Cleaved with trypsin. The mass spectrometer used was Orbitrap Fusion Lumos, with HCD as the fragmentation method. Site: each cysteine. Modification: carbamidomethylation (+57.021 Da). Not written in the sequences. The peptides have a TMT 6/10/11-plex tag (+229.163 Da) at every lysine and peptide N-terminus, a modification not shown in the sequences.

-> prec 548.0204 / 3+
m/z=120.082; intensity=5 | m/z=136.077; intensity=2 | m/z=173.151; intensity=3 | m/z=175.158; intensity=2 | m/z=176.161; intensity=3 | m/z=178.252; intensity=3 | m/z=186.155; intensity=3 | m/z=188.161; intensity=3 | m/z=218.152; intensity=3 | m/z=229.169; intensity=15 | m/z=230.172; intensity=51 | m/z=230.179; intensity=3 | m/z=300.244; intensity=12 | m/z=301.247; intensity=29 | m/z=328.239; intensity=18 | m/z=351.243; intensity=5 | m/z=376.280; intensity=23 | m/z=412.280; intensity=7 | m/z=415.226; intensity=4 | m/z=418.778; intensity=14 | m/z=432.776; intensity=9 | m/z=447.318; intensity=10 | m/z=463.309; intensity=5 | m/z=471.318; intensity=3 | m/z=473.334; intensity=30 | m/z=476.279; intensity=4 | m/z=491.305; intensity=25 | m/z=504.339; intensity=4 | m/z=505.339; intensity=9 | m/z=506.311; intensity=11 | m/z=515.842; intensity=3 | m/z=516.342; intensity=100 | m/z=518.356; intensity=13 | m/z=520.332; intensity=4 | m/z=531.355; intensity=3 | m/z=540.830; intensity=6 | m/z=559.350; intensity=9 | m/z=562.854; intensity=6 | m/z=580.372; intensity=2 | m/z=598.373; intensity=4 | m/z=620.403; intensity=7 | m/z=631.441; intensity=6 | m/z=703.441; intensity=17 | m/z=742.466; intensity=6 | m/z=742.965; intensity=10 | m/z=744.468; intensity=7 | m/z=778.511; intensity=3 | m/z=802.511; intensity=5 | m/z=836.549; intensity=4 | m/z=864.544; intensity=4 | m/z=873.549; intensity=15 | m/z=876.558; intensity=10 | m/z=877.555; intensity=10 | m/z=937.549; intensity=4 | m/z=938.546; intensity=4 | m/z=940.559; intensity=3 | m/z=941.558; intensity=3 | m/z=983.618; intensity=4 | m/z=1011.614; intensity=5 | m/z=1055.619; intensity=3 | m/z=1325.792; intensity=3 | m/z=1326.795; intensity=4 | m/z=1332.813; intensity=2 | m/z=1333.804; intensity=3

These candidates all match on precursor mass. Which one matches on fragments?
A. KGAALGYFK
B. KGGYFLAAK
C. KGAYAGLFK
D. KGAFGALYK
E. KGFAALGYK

Choice B (KGGYFLAAK).

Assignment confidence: secure, 99%
Ion assignments:
| m/z | ion |
|---|---|
| 120.082 | immonium F |
| 136.077 | immonium Y |
| 230.172 | whole tag |
| 351.243 | b3^2 |
| 376.280 | y1 |
| 432.776 | b4^2 |
| 447.318 | y2 |
| 506.311 | b5^2 |
| 518.356 | y3 |
| 562.854 | b6^2 |
| 598.373 | b7^2 |
| 631.441 | y4 |
| 778.511 | y5 |
| 836.549 | a4 |
| 864.544 | b4 |
| 983.618 | a5 |
| 1011.614 | b5 |
| 1055.619 | y8 |